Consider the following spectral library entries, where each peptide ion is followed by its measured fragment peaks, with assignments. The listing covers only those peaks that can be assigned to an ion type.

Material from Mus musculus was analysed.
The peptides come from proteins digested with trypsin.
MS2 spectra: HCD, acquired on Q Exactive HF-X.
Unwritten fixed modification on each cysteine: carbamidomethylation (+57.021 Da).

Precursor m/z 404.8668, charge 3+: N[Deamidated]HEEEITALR
102.055=1030 [immonium E]
110.072=6309 [immonium H]
175.119=4209 [y1+]
225.098=1334 [a2+]
230.648=1346 [y4++]
288.203=2234 [y2+]
359.241=4189 [y3+]
382.134=1154 [b3+]
460.288=9999 [y4+]
511.185=1991 [b4+]
622.211=1514 [b5-H2O+]
640.224=4776 [b5+]
Confidence: confident, 98%